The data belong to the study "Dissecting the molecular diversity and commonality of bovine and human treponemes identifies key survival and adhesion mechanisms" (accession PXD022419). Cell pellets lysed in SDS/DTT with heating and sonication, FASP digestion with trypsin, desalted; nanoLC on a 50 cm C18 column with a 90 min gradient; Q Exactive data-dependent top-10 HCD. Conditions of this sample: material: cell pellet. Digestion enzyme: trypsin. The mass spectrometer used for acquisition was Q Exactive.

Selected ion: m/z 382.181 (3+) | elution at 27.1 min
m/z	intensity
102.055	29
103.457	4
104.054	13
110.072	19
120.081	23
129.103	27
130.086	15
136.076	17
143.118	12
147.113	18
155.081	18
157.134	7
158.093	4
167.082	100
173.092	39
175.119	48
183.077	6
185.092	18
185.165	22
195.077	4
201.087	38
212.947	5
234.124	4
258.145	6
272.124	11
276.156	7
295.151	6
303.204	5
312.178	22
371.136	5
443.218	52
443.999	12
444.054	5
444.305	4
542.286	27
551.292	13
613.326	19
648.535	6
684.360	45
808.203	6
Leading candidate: EMAEAAVMHR (98%)
PTMs: none | Chemical formula: C46H77N15O15S2 | Matched intensity: 40% | Protein: Alcohol dehydrogenase iron-type/glycerol dehydrogenase GldA domain-containing protein (HMPREF9195_02382, A0AA87TDX6) | Protein positions: 357-366 | Measured neutral mass: 1143.521 Da | Order not fixed by the main ion series: E1-E4
Peak labels:
a1: 102.055
imm(M): 104.054
imm(H): 110.072
y1-17: 158.093
y1: 175.119
int(AEA): 272.124
y2-17: 295.151
y2: 312.178
y3: 443.218
y4: 542.286
y5: 613.326
y6: 684.360